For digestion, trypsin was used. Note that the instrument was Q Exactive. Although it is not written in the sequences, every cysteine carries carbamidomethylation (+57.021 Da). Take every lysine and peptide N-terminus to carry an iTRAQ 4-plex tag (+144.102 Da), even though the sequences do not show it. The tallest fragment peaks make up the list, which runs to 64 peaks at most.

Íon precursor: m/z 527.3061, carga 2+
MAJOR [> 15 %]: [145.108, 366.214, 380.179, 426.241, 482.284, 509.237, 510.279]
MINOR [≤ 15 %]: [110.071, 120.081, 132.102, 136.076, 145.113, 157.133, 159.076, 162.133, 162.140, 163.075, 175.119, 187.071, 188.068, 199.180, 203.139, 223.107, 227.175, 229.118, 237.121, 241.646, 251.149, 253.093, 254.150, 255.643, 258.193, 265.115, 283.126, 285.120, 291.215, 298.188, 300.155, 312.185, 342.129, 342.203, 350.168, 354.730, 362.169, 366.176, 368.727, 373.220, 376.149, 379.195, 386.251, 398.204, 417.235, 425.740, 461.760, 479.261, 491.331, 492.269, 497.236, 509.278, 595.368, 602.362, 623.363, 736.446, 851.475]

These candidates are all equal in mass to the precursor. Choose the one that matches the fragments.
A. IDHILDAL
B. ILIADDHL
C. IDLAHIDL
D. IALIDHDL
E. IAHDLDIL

A fits best.

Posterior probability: 0.99
Peak labels: 110.07 = imm(H), 132.10 = y_1, 145.11 = cleaved tag, 203.14 = y_2, 258.19 = b_1, 300.16 = y_3-H2O, 312.19 = b_4^2, 342.20 = int. ILD, 366.18 = int. DHI, 368.73 = b_5^2, 373.22 = b_2, 417.24 = b_6-H2O^2, 426.24 = b_6^2, 461.76 = b_7^2, 479.26 = int. DHIL, 482.28 = a_3, 492.27 = b_3-H2O, 510.28 = b_3, 595.37 = a_4, 623.36 = b_4, 736.45 = b_5, 851.48 = b_6